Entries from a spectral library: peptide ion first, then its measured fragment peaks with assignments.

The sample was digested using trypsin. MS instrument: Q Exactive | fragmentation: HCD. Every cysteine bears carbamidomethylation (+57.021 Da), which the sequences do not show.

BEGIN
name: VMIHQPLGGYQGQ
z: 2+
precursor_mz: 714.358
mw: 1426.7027
|MZ|rel. int.|label|
|---|---|---|
|181.0973|9.2||
|183.1495|4.8||
|186.0877|11.3|y2-H2O|
|187.0571|3.9||
|187.0712|41.7|y2-NH3|
|193.0978|10.2||
|203.1208|7.5|a2|
|204.0976|37.6|y2|
|231.1166|10.2|b2|
|233.0934|4.3||
|249.0963|7.1||
|251.1496|9.7|int IH|
|266.1244|52.7|int HQ|
|278.1145|8.0|int GGY|
|280.0151|4.4||
|292.1306|7.6|int YQ|
|295.9145|4.1||
|297.1181|9.7||
|314.1460|19.8|y3-H2O|
|315.1318|6.5|y3-NH3|
|330.1927|12.5||
|358.2156|6.6||
|363.1944|5.3||
|379.2058|23.4||
|382.1912|7.5|int MIH|
|416.7595|5.9||
|433.9396|5.0||
|436.2234|10.3||
|453.2628|24.3|a4|
|460.1853|7.7||
|460.2506|8.5||
|481.2587|53.4|b4|
|488.2525|6.8|int PLGGY|
|498.2893|46.5||
|510.2484|12.2|int MIHQ|
|581.3190|8.7|a5|
|609.3178|100.0|b5|
|695.3792|7.3||
|706.3759|7.5|b6|
|819.4532|10.2|b7|
|841.3442|7.2||
|926.7637|6.5||
|933.4988|24.6|b9|
|1096.5656|7.0|b10|
|1132.4209|5.8||
END
Match probability: 0.99

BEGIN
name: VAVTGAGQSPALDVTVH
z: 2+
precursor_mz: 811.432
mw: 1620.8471
|MZ|rel. int.|label|
|---|---|---|
|183.1136|20.3||
|186.0875|10.9||
|200.1402|12.0||
|201.1237|52.4||
|212.1023|21.5||
|214.1187|53.0||
|225.1602|19.5||
|228.1338|21.0||
|230.1147|43.9||
|233.1292|13.1||
|240.1335|10.7||
|241.1339|11.7||
|254.1499|14.5||
|255.1472|15.2|y2|
|258.1443|11.1||
|270.1826|16.7|b3|
|272.1624|19.3||
|282.1808|23.4||
|283.1410|16.8||
|284.1611|11.0||
|297.1570|12.7||
|299.2086|13.0||
|303.0929|14.8||
|311.1698|17.6||
|325.1893|12.4||
|329.1816|23.2||
|341.2194|19.3||
|351.2044|18.0||
|353.1178|14.5||
|356.1938|24.8|y3|
|369.2147|12.6||
|371.2286|18.8|b4|
|374.2188|18.1||
|382.2111|21.0||
|383.2283|12.2||
|397.2092|100.0||
|400.2185|16.0||
|426.2348|16.7|y8 2+|
|444.2351|10.6||
|455.2628|16.0|y4|
|496.2755|24.1||
|501.2467|12.5||
|503.2596|11.3||
|544.5423|13.7||
|570.2853|21.4|y5|
|574.2945|47.0||
|579.3157|15.2||
|583.3117|18.0||
|597.3281|13.1||
|660.2161|12.3||
|678.3782|19.7||
|726.6815|11.4||
|765.4195|14.4||
|773.4205|14.6||
|818.3636|14.4||
|851.4618|60.5|y8|
|938.4916|16.9|y9|
|978.4056|48.9||
|1049.5376|16.8|y10-NH3|
|1079.5835|40.5||
|1109.4459|93.9||
|1123.5907|19.0|y11|
|1208.5081|16.0||
|1295.5311|47.1||
END
Match probability: 0.99